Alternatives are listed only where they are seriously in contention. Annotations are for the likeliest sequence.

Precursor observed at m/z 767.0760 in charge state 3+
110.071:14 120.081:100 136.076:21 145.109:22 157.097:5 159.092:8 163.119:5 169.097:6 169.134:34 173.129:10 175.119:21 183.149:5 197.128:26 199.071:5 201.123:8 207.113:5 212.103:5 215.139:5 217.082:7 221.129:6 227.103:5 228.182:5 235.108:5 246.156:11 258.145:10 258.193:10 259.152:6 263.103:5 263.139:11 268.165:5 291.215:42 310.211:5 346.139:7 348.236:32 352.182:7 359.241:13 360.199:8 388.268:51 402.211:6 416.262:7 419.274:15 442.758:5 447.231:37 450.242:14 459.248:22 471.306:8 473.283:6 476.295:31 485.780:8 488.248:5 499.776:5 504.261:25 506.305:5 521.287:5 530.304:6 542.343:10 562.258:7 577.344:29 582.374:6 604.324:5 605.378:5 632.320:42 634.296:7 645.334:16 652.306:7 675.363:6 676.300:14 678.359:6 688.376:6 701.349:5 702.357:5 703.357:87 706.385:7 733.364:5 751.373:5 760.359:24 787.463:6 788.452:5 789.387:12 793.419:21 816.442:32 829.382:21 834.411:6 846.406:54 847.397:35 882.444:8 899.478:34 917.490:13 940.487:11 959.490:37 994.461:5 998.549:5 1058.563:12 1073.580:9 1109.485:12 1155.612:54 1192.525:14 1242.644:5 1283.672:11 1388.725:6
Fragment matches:
175.119: y1 +R
246.156: y2 +A
360.199: y4 +GG
447.231: y5 +S
562.258: y6 +D
676.300: y7 +N
789.387: y8 +L
846.406: y9 +G
959.490: y10 +I
1058.563: y11 +V
1155.612: y12 +P
1283.672: y14 +GA
258.193: b1 +(+144.10)-I
504.261: b3 +MD
632.320: b4 +Q
703.357: b5 +A
816.442: b6 +I
917.490: b7 +T
1073.580: b9 +VG
829.382: y9-NH3
899.478: b7-H2O
998.549: b8-H2O
604.324: a4
675.363: a5
258.145: internal TVG
268.165: internal APV
310.211: internal PVI
145.109: tag ion
Match: (+144.10)-IMDQAITVGAPVIGLNDSGGAR
How sure: 0.99
Alternative assignments: none in contention
PTMs: an iTRAQ 4-plex tag on the N-terminus; Chemical formula: C95[13C]3H167N28[15N]O32S; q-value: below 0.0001; From protein: Propionyl-CoA carboxylase beta chain, mitochondrial (Pccb, Q99MN9); Residues: 146-167; Organism: Mus musculus; Residues whose order the peaks leave open: M2-D3

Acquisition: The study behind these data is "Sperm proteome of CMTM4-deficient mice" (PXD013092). Taxon: Mus musculus. Sample details: material: sperm; itraq mix: Cmtm4 knockout and wild type. The peptides come from proteins digested with trypsin. For these measurements the instrument was Q Exactive.